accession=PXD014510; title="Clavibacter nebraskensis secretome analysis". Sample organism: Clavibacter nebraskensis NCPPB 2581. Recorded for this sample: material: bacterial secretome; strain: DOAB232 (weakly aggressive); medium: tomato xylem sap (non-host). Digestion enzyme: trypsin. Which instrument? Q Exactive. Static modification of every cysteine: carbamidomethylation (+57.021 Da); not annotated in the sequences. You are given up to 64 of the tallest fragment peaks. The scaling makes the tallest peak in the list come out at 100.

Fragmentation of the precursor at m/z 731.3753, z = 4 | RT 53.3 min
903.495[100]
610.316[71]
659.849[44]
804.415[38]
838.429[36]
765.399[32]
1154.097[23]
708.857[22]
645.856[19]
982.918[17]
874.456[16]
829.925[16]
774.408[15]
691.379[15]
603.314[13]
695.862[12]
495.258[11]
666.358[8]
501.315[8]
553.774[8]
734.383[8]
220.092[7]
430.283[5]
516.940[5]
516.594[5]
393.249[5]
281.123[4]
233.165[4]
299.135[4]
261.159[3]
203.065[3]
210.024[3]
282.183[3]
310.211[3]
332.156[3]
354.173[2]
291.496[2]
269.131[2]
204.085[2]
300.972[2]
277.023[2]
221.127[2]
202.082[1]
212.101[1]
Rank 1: IPAGQTMHVGLNVAGTQAPSNPVLTFTSN (low)
Observed mass: 2921.472 Da
Matched peaks: 610.316 b12^2 | 659.849 b13^2 | 838.429 b17^2 | 765.399 b16-H2O^2 | 829.925 b17-NH3^2 | 774.408 b16^2 | 495.258 internal-PSNPV | 220.092 y2 | 281.123 internal-PSN-H2O | 299.135 internal-PSN | 203.065 y2-NH3 | 282.183 b3 | 310.211 internal-PVL | 202.082 y2-H2O